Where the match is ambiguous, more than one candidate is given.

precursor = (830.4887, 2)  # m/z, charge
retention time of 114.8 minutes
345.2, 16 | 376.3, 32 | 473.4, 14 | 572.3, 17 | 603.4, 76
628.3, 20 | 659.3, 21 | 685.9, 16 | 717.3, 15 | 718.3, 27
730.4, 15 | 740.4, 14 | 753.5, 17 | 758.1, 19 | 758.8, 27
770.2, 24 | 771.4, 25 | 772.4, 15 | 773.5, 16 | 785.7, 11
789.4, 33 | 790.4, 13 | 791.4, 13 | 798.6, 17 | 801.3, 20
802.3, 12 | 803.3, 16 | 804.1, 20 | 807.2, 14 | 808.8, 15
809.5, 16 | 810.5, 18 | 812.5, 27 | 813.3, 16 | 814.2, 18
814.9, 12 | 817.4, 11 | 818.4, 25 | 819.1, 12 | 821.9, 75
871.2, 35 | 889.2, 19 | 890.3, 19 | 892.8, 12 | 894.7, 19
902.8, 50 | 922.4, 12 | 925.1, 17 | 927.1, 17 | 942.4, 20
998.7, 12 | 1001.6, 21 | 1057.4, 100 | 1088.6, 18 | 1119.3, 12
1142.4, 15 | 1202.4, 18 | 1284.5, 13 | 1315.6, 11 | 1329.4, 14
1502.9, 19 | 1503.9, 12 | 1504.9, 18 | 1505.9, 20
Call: [+229.1629]-DLNSVLADNLK[+229.1629] (99%)
Modified residues: a TMT 6/10/11-plex tag on the N-terminus and a TMT 6/10/11-plex tag on K11; Chemical formula: C67[13C]8H128N16[15N]2O23; Calculated monoisotopic mass: 1658.9609 Da; Precursor mass error: +1.2 ppm; Intensity explained: 41%; Taxon: Homo sapiens; Observed mass: 1658.963 Da
What each peak is: 376.3 y1+, 603.4 y3+, 718.3 y4+, 789.4 y5+, 902.8 y6+, 1001.6 y7+, 1088.6 y8+, 1315.6 y10+, 345.2 b1+, 572.3 b3+, 659.3 b4+, 871.2 b6+, 942.4 b7+, 1057.4 b8+, 1284.5 b10+, 771.4 y5-H2O+, 740.4 b5-H2O+, 772.4 y5-H2O+ isotope, 790.4 y5+ isotope

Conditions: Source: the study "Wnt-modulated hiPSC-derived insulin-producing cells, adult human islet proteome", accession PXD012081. The sample was taken from Homo sapiens. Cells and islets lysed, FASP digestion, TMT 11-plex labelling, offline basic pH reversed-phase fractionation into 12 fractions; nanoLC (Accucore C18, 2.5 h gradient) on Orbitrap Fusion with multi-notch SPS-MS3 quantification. Recorded for this sample: run type: fraction series; material: hiPSC-derived pancreatic endocrine cells and adult pancreatic islets (mixed in TMT pool); extract: basic pH reversed-phase peptide fraction. Protein digestion was performed with trypsin. These are CID spectra acquired on Orbitrap Fusion. Fragment masses are of low resolution, good to about 0.5 m/z.